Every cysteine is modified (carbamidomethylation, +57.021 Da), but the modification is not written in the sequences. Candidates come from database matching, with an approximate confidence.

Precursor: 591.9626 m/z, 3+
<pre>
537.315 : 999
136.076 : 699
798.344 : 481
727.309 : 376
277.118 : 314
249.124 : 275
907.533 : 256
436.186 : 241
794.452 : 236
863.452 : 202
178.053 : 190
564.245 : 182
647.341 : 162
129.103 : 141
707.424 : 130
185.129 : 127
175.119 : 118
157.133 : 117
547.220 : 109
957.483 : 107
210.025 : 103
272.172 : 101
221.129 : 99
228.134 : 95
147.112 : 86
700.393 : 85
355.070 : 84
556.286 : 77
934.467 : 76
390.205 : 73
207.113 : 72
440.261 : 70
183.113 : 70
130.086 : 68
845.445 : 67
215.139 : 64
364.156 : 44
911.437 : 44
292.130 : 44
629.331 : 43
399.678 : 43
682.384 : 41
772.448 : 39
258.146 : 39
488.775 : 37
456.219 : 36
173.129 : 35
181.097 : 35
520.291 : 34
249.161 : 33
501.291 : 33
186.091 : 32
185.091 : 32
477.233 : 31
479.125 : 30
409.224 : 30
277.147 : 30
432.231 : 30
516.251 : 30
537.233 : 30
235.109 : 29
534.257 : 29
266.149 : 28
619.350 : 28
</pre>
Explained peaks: y1-H2O = 129.103 | y1-NH3 = 130.086 | imm(Y) = 136.076 | y1 = 147.112 | a2 = 157.133 | b2 = 185.129 | y2-H2O = 258.146 | y5++ = 364.156 | y6++ = 399.678 | y3 = 436.186 | y7++ = 456.219 | internal AEYL = 477.233 | y4-NH3 = 547.220 | y4 = 564.245 | b7-H2O = 682.384 | b7 = 700.393 | y5 = 727.309 | y6 = 798.344 | b8-H2O = 845.445 | b8 = 863.452 | y7 = 911.437
Call: LALTTAEYLAYQCEK (99%)
Modifications: only the fixed ones | Theoretical neutral mass: 1772.8655 Da | Error: +0.3 ppm | Matched intensity: 42% | Backbone bonds with an ion: 8 of 14 | Protein: V-type proton ATPase subunit B (vatB, Q76NU1) | Residues whose order the peaks leave open: L1-A2, L3-E7, C13-E14

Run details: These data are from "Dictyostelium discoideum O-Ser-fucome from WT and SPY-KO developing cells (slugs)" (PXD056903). The origin of the sample is Dictyostelium discoideum. Conditions of this sample: strain: AX3; genotype: wild type; treatment: immunoprecipitation with anti-O-Ser-fucose antibody; extract: anti-FOS immunoprecipitate. The digest was prepared with trypsin. The measurements used Q Exactive Plus as the mass spectrometer and HCD for fragmentation.